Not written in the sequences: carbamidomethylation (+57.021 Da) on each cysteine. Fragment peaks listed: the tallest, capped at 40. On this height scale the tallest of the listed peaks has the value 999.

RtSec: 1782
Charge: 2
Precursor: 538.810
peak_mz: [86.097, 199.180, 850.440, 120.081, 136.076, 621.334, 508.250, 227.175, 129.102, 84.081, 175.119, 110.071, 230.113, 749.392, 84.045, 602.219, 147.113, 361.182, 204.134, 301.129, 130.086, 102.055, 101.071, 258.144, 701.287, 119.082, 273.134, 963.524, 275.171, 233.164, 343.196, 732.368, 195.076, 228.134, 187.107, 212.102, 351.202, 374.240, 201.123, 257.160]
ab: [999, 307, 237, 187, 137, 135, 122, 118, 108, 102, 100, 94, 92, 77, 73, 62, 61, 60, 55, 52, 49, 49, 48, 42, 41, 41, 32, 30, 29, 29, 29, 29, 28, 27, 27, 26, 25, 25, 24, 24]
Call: LLTQLFGER
Match confidence: near certain, 99%
Mods: none
Formula: C49H81N13O14
Bonds covered: 7 of 8
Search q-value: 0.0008
Protein: Pyruvate:ferredoxin oxidoreductase (Cthe_3120, A3DK36)
Organism: Acetivibrio thermocellus
Ions assigned:
immonium L/I: 86.097
a2: 199.180
y7: 850.440
immonium F: 120.081
y5: 621.334
y4: 508.250
b2: 227.175
y1: 175.119
int(TQ): 230.113
y6: 749.392
immonium E-H2O: 84.045
y3: 361.182
immonium E: 102.055
immonium Q: 101.071
y8: 963.524
int(LTQ): 343.196
y6-NH3: 732.368
int(TQ-H2O): 212.102

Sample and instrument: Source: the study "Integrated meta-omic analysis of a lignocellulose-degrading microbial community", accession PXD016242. Sample conditions: organism: SEM1b microbial consortium (Ruminiclostridium thermocellum, Coprothermobacter proteolyticus, Methanothermobacter thermautotrophicus and others); material: cells from culture; medium: spruce cellulose medium; time: 13 h. The sample was digested using trypsin. Instrument and fragmentation method: Q Exactive, HCD.